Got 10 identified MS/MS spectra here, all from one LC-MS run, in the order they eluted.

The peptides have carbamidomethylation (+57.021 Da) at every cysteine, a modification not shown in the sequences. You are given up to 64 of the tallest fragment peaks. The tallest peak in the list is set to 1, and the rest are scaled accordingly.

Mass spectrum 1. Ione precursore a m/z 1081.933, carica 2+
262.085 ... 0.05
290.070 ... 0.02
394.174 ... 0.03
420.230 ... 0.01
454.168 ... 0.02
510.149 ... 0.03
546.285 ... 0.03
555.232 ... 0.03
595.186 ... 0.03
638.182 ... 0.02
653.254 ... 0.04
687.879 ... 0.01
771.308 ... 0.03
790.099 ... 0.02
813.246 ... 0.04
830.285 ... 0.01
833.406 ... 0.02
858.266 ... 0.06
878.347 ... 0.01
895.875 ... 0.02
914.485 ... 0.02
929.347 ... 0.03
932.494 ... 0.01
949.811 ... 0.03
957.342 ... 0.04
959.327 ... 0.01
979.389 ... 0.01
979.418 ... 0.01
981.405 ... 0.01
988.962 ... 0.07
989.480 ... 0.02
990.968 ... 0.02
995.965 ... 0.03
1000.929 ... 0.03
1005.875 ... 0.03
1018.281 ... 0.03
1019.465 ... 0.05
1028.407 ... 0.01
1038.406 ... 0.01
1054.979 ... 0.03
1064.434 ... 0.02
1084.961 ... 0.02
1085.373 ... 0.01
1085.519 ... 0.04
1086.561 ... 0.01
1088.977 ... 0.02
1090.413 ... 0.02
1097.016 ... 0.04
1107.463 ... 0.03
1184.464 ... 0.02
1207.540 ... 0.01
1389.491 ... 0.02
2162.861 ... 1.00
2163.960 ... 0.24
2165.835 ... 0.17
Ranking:
1) ECSTCGYVVQTPEEECSK - 0.90
Modifications: only the fixed ones
Bond coverage: 7 of 17
Order not fixed by the main ion series: E1-C5, G6-Y7, P12-E15, C16-K18
Fragment matches:
y3: 394.174
y7: 878.347
y8: 979.418
y9: 1107.463
b5: 638.182
b7: 858.266
b8: 957.342
b10: 1184.464
y9-NH3: 1090.413
b9-H2O: 1038.406
a2: 262.085
a8: 929.347
p: 2162.861

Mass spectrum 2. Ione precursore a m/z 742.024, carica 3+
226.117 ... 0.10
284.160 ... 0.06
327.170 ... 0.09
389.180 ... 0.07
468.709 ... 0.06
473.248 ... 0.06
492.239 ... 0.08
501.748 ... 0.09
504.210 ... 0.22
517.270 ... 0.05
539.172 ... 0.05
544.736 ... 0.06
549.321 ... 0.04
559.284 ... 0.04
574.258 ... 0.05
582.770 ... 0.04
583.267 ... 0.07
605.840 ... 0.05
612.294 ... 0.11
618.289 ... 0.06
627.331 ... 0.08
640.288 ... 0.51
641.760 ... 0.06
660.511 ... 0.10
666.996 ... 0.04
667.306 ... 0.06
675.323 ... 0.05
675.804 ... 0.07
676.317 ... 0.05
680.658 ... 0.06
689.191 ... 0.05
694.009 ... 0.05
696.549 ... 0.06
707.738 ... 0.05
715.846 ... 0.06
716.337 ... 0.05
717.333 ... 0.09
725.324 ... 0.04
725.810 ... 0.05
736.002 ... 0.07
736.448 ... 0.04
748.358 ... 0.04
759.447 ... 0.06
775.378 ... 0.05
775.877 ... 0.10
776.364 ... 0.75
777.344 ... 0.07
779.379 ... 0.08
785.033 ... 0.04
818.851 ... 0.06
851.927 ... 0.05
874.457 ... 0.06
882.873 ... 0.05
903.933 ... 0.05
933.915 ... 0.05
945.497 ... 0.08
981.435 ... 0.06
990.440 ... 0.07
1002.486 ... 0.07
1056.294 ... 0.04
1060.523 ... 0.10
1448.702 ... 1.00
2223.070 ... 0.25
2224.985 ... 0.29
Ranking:
1) NRGEAFTPQYDADGNQTLVK - 0.99
Modifications: none
Bond coverage: 10 of 19
Order not fixed by the main ion series: N1-F6, G14-N15, T17-K20
Fragment matches:
y7: 759.447
y8: 874.457
y9: 945.497
y9(2+): 473.248
y10: 1060.523
y11(2+): 612.294
y12(2+): 676.317
y13: 1448.702
y14(2+): 775.378
b6: 675.323
b7: 776.364
b10(2+): 582.770
b11(2+): 640.288
b12(2+): 675.804
b15(2+): 818.851
b16(2+): 882.873
y13-H2O(2+): 715.846
y13-NH3(2+): 716.337
b9-H2O(2+): 492.239
b10-NH3(2+): 574.258
b12-NH3(2+): 667.306
b18-NH3(2+): 981.435
int(PQ): 226.117
int(PQY): 389.180
int(PQYD): 504.210

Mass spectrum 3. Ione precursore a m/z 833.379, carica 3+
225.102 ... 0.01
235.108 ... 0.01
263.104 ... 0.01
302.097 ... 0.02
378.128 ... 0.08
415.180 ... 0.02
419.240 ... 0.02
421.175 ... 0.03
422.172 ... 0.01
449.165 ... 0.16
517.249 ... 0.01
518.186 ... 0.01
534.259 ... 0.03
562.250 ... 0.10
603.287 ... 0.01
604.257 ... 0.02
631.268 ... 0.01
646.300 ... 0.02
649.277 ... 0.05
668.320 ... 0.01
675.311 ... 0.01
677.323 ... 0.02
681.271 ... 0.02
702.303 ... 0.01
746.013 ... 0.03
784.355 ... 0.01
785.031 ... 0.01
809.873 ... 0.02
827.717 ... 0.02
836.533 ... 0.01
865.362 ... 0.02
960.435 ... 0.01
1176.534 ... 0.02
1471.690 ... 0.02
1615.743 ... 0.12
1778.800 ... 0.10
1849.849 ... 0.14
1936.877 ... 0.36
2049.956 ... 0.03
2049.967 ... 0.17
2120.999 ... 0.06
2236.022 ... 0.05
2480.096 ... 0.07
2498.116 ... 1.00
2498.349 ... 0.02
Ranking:
1) FDDALSAYGSHEGAASNKEEMLR - 0.90
Modifications: none
Bond coverage: 11 of 22
Order not fixed by the main ion series: G9-S10, H11-K18, M21-R23
Fragment matches:
y3: 419.240
y5: 677.323
y13: 1471.690
y15: 1615.743
y16: 1778.800
y17: 1849.849
y18: 1936.877
y19: 2049.967
y20: 2120.999
y21: 2236.022
y21(3+): 746.013
y22(3+): 784.355
b2: 263.104
b3: 378.128
b4: 449.165
b5: 562.250
b6: 649.277
y18-NH3(2+): 960.435
b6-H2O: 631.268
b7-H2O: 702.303
b8-H2O: 865.362
a2: 235.108
p: 2498.116
int(DDA): 302.097
int(DDAL): 415.180

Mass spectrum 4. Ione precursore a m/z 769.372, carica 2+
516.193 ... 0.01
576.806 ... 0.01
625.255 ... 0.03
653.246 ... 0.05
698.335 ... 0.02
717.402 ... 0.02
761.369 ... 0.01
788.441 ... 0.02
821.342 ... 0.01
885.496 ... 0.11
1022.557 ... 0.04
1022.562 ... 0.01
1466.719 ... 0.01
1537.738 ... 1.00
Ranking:
1) AADEEHPAAMGLLGR - 0.90
Modifications: none
Bond coverage: 6 of 14
Order not fixed by the main ion series: D3-E5, A9-R15
Fragment matches:
y7: 717.402
y8: 788.441
y9: 885.496
y10: 1022.557
y13(2+): 698.335
y14: 1466.719
b5: 516.193
b6: 653.246
b8: 821.342
a6: 625.255
p: 1537.738

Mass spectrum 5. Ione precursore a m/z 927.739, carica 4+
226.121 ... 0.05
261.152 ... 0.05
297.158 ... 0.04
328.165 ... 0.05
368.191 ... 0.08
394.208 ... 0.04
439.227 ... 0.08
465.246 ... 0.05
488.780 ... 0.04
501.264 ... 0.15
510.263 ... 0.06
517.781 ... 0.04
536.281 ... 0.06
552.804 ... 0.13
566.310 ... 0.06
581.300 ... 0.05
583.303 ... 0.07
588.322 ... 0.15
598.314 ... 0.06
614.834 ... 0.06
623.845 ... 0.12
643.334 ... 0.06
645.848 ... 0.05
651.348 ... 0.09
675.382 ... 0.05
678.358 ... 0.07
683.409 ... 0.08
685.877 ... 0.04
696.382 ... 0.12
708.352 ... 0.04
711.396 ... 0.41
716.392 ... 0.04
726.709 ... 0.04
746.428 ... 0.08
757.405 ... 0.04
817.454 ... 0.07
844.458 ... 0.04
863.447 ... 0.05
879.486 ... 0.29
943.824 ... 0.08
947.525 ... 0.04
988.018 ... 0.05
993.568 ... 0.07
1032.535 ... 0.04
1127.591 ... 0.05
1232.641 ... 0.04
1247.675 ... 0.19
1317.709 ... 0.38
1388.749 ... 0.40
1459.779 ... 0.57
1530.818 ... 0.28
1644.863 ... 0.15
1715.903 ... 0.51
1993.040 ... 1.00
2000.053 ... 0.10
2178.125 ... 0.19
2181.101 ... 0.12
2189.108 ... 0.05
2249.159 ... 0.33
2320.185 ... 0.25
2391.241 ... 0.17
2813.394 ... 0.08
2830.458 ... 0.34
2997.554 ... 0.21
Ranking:
1) KAETAPIPAPQAAAAAANAPVAGVRPGAGTSAPEQASVNK - 0.90
Modifications: none
Bond coverage: 16 of 39
Order not fixed by the main ion series: K1-A5, P8-A9, P20-A22, G23-V38, N39-K40
Fragment matches:
y2: 261.152
y18(2+): 863.447
y21: 1993.040
y22(2+): 1032.535
y23: 2178.125
y23(3+): 726.709
y24: 2249.159
y25: 2320.185
y26: 2391.241
y31(3+): 943.824
y33: 2997.554
b5: 501.264
b6: 598.314
b7: 711.396
b9: 879.486
b10(2+): 488.780
b11(2+): 552.804
b12(2+): 588.322
b13(2+): 623.845
b14: 1317.709
b15: 1388.749
b16: 1459.779
b17: 1530.818
b18: 1644.863
b19: 1715.903
y21-H2O(2+): 988.018
b6-NH3: 581.300
b13-H2O(2+): 614.834
b15-H2O(2+): 685.877
b17-NH3(2+): 757.405
b21-H2O(2+): 947.525
a7: 683.409
int(APQA): 368.191
int(PAPQ): 394.208
int(PQAAA): 439.227
int(PAPQA): 465.246
int(PQAAAA): 510.263
int(PAPQAA): 536.281

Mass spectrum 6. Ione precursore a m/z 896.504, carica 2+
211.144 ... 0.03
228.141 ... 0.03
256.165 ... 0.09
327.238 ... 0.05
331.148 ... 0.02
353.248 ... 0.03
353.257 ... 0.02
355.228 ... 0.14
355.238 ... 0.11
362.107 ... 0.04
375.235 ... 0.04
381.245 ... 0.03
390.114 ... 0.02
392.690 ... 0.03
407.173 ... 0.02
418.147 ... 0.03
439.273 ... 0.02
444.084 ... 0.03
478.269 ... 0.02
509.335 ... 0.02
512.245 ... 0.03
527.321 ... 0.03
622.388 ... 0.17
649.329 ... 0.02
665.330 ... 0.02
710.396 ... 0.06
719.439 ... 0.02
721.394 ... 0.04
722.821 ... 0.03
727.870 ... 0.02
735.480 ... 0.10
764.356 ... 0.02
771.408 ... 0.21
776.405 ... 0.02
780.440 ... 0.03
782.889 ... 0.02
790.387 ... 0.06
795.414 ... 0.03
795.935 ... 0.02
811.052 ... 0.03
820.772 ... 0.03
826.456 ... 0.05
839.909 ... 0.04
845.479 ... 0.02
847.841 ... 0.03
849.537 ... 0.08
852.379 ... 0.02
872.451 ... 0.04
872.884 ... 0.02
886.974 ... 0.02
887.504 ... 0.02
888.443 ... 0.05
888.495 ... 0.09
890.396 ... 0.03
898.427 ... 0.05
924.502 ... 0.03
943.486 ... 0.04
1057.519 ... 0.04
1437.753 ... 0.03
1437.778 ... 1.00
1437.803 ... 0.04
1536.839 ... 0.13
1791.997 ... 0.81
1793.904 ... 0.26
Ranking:
1) LAAVPGIINATPQGNTVR - 0.90
Modifications: none
Bond coverage: 8 of 17
Order not fixed by the main ion series: L1-A3, P5-I7, P12-N15, T16-R18
Fragment matches:
y3: 375.235
y7: 771.408
y8: 872.451
y9: 943.486
y10: 1057.519
y14: 1437.778
y15: 1536.839
b3: 256.165
b4: 355.238
b7: 622.388
b8: 735.480
y14-H2O(2+): 710.396
y16-NH3(2+): 795.935
a4: 327.238
p-H2O(2+): 887.504
p: 1791.997

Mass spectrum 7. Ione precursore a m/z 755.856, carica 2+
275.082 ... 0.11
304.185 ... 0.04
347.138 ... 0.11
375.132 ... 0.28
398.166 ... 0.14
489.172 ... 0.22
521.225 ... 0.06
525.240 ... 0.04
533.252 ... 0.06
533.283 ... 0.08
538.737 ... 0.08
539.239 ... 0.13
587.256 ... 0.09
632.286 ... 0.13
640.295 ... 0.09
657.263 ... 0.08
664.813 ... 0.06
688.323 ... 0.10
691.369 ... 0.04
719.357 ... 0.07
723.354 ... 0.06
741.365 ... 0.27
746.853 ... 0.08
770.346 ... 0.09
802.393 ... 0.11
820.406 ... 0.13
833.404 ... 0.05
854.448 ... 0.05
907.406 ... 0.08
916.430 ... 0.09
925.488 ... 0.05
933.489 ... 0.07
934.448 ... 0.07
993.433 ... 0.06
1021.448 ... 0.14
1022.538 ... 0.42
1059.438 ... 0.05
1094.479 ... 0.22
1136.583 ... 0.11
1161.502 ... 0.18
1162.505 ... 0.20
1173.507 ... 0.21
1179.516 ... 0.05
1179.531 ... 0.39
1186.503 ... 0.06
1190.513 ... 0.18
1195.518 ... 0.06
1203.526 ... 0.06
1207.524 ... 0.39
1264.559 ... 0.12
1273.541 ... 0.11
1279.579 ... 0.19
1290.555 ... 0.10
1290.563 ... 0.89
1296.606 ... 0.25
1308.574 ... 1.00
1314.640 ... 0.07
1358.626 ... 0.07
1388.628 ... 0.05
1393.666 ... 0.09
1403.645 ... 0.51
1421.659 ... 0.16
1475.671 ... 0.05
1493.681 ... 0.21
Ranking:
1) DVCNPAIHNWTIA - 0.99
Modifications: only the fixed ones
Bond coverage: 11 of 12
Order not fixed by the main ion series: D1-V2
Fragment matches:
y3: 304.185
y6: 741.365
y7: 854.448
y8: 925.488
y9: 1022.538
y10: 1136.583
y11: 1296.606
b3: 375.132
b4: 489.172
b6: 657.263
b7: 770.346
b8: 907.406
b9: 1021.448
b10: 1207.524
b11: 1308.574
b12: 1421.659
y6-H2O: 723.354
y11-NH3: 1279.579
y11-NH3(2+): 640.295
b11-H2O: 1290.563
b12-H2O: 1403.645
a3: 347.138
a10: 1179.531
a12: 1393.666
p-H2O(2+): 746.853
int(CN): 275.082
int(PAIHN): 533.283
int(PAIHNW): 719.357

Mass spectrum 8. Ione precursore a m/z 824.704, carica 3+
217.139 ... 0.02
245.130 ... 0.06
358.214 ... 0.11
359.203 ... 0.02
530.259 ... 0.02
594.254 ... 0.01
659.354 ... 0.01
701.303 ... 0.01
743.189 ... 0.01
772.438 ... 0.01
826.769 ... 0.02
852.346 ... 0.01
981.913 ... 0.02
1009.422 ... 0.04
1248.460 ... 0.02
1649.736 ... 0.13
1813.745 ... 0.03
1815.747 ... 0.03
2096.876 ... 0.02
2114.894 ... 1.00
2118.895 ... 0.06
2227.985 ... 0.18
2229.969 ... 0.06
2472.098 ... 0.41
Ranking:
1) MLLPGFIDIHSHGAGGCDTCDAK - 0.90
Modifications: only the fixed ones
Bond coverage: 7 of 22
Order not fixed by the main ion series: M1-L2, G5-F6, D8-S11, H12-D18, T19-K23
Fragment matches:
y5: 594.254
y12: 1248.460
y17: 1813.745
y19(2+): 1009.422
y20: 2114.894
y21: 2227.985
b2: 245.130
b3: 358.214
b6: 659.354
b7: 772.438
y20-H2O: 2096.876
a2: 217.139
p: 2472.098
int(PGFID): 530.259

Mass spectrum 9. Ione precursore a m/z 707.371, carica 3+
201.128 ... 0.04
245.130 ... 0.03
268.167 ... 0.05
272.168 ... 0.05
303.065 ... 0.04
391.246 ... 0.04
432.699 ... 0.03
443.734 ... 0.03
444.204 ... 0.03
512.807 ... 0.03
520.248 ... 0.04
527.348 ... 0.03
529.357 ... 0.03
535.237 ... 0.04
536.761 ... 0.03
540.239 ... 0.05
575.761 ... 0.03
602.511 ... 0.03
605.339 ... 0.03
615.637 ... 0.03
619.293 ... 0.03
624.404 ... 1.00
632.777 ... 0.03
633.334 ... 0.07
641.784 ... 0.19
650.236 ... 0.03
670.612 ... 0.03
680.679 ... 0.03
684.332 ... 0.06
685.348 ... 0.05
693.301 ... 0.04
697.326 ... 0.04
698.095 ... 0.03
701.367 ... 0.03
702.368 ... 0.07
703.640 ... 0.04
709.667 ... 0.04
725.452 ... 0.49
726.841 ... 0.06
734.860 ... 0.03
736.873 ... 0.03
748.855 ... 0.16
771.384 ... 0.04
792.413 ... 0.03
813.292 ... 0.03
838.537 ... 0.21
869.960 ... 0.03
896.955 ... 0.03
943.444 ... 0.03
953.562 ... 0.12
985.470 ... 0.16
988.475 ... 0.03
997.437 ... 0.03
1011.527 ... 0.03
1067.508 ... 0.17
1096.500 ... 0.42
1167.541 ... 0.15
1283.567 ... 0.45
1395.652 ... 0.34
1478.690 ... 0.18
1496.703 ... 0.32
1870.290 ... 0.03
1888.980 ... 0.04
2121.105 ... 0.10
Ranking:
1) VDPAHIYDGQADLTPPGILK - 0.90
Modifications: none
Bond coverage: 9 of 19
Order not fixed by the main ion series: V1-H5, Y7-D8, G9-Q10, P16-K20
Fragment matches:
y5: 527.348
y6: 624.404
y7: 725.452
y8: 838.537
y9: 953.562
y10(2+): 512.807
y12(2+): 605.339
b5: 520.248
b6: 633.334
b10: 1096.500
b11: 1167.541
b12(2+): 641.784
b13: 1395.652
b14: 1496.703
b14(2+): 748.855
y15-NH3(2+): 792.413
y18-NH3: 1888.980
b10-NH3(2+): 540.239
b11-NH3(2+): 575.761
b12-H2O(2+): 632.777
b14-H2O: 1478.690
p-H2O(3+): 701.367
int(PGI): 268.167
int(PAHIYD): 697.326

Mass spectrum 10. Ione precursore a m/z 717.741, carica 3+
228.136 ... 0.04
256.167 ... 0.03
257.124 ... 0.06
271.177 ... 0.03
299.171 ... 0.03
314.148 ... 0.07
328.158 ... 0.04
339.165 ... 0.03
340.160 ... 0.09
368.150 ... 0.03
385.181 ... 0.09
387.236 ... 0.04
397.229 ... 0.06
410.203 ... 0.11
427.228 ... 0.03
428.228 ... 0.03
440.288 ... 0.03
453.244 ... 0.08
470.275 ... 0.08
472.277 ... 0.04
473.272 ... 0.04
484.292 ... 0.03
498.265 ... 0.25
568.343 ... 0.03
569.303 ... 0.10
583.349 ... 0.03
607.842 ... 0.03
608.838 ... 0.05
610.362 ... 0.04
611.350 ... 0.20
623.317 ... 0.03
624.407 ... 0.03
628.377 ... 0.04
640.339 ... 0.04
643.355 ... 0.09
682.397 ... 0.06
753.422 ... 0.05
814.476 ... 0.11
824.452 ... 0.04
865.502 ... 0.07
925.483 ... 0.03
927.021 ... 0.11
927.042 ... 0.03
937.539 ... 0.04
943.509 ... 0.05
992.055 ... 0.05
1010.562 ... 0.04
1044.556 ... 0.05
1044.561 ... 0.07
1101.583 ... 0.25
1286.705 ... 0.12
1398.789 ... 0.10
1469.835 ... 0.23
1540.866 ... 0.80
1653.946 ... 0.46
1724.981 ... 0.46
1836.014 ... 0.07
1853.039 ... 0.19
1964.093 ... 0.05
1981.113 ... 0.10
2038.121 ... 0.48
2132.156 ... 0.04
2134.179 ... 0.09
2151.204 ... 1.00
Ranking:
1) IGGAQAIAALALGTESVRPVEK - 0.99
Modifications: none
Bond coverage: 17 of 21
Order not fixed by the main ion series: S16-V17, P19-K22
Fragment matches:
y4: 472.277
y5: 628.377
y7: 814.476
y8: 943.509
y9: 1044.561
y10: 1101.583
y11(2+): 607.842
y12(2+): 643.355
y13: 1398.789
y14: 1469.835
y15: 1540.866
y16: 1653.946
y17: 1724.981
y18: 1853.039
y18(2+): 927.021
y20: 1981.113
y21: 2038.121
b3: 228.136
b4: 299.171
b5: 427.228
b6: 498.265
b7: 611.350
b8: 682.397
b9: 753.422
b11: 937.539
y5-H2O: 610.362
y18-NH3: 1836.014
y20-NH3: 1964.093
y21-H2O(2+): 1010.562
b5-NH3: 410.203
a4: 271.177
p: 2151.204
int(AIA): 256.167
int(GAQ): 257.124
int(GAQA): 328.158

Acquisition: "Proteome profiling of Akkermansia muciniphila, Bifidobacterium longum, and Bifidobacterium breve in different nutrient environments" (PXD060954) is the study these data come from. The specimen is from Akkermansia muciniphila ATCC BAA-835. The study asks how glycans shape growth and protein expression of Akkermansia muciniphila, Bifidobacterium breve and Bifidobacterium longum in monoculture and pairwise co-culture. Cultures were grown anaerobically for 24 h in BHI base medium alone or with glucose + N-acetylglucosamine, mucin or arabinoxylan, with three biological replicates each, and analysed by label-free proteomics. Sample conditions: strain: ATCC BAA-835; treatment: monoculture; medium: BHI base medium; material: cell pellet; time: 24 h. The protease used was trypsin. These spectra were measured on timsTOF Pro.